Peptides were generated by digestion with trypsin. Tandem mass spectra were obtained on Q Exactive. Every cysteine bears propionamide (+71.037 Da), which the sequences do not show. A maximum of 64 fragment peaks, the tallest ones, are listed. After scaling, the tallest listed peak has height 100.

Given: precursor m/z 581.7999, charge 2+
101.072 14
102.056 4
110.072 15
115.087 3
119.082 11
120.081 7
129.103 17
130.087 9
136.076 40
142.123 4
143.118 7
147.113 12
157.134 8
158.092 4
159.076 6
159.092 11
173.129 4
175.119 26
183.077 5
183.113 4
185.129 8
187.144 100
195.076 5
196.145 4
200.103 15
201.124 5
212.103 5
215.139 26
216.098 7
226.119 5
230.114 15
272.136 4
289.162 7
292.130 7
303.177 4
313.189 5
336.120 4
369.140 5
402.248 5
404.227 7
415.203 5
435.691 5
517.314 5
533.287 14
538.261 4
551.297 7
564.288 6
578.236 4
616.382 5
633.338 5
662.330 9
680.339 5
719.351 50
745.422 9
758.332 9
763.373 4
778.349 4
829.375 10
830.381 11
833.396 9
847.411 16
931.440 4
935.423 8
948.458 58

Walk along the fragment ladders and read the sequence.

For the precursor at m/z 581.7999 in charge state 2+, the neutral mass is 1161.585 Da.

The y series goes from the C-terminus, and its starting value is water plus a proton (19.018):
y1 175.119: +156.101 = R
y2 289.162: +114.043 = N
y3 402.248: +113.086 = L/I
y4 533.287: +131.039 = M
y5 662.330: +129.043 = E
y6 719.351: +57.021 = G
y7 847.411: +128.060 = Q
y8 948.458: +101.047 = T
How far from the last y ion to MH+? 214.13 = a gap consistent with L/I + T

That gives <214.13>TQGEMLNR; these steps do not settle the rest. Leu and Ile weigh the same, so both are written L.

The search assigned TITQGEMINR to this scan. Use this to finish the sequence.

The gap of 214.13 is TI, calculated 214.132.
The peptide's calculated mass is 1161.581 Da.

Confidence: near certain, 99%
Ions assigned:
101.072	imm(Q)
102.056	imm(E)
158.092	y1-NH3
175.119	y1
187.144	a2
212.103	internal-TQ-H2O
215.139	b2
230.114	internal-TQ
272.136	y2-NH3
289.162	y2
402.248	y3
415.203	y7-H2O++
533.287	y4
662.330	y5
719.351	y6
830.381	y7-NH3
847.411	y7
931.440	y8-NH3
948.458	y8